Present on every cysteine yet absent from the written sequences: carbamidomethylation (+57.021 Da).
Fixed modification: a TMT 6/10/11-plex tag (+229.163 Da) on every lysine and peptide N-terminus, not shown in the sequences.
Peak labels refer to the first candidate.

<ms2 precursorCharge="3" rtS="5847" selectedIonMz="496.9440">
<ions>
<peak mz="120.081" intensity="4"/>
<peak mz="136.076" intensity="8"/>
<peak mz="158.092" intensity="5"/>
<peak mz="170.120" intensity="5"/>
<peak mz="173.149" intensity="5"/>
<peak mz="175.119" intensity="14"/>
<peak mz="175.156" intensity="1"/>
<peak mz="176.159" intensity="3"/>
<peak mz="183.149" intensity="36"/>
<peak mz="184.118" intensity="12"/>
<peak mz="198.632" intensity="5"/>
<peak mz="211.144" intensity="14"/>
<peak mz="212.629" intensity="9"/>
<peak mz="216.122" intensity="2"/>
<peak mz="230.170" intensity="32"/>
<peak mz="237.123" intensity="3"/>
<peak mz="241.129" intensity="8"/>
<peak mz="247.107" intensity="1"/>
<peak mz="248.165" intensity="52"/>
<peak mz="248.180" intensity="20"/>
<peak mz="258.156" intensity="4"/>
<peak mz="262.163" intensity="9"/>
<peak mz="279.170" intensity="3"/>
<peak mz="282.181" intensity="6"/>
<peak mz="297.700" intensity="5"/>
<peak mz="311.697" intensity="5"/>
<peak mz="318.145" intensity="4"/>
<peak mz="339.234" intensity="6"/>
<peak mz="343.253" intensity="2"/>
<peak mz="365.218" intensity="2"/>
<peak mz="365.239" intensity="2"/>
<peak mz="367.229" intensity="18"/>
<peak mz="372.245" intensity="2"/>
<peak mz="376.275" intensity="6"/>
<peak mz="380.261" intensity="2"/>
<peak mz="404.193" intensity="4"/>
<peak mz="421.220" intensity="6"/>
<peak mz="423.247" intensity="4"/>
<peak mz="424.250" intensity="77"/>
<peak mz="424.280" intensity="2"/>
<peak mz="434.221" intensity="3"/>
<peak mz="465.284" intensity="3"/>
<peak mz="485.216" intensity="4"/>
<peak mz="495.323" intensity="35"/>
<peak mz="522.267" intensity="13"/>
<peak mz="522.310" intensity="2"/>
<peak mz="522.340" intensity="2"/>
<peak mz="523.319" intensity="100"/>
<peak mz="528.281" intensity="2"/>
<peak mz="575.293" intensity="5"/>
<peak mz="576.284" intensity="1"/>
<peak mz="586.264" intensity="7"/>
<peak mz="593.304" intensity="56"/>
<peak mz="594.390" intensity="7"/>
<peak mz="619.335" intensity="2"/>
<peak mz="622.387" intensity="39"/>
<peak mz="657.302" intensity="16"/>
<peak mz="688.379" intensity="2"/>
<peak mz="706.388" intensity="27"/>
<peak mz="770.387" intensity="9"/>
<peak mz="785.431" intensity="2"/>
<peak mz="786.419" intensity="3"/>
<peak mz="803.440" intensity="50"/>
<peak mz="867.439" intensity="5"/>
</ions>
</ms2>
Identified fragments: 136.076: imm(Y), 158.092: y1-17, 175.119: y1, 183.149: int(PL-28), 184.118: b1^2, 211.144: int(PL), 212.629: b2^2, 230.170: intact tag, 258.156: y2-64, 262.163: b3^2, 282.181: int(PLA), 311.697: b4^2, 339.234: a1, 367.229: b1, 421.220: y3-64, 424.250: b2, 434.221: y7^2, 485.216: y3, 495.323: a3, 522.267: y4-64, 523.319: b3, 586.264: y4, 593.304: y5-64, 594.390: a4, 622.387: b4, 657.302: y5, 706.388: y6-64, 770.387: y6, 803.440: y7-64, 867.439: y7
Best match: HGVVPLATYM(ox)R
Reliability: secure, 99%
Chemical formula: C64[13C]4H110N17[15N]O17S
Theoretical neutral mass: 1487.8122 Da
Matched intensity: 79%
Bonds covered: 9 of 10
From protein: Large ribosomal subunit protein eL21 (RPL21, P46778)
Position in protein: 22-32
Stretches of unproven order: Y9-M10

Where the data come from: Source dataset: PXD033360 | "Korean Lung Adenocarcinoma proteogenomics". The sample material stems from Homo sapiens. The digest was prepared with trypsin. Setup: Q Exactive, HCD.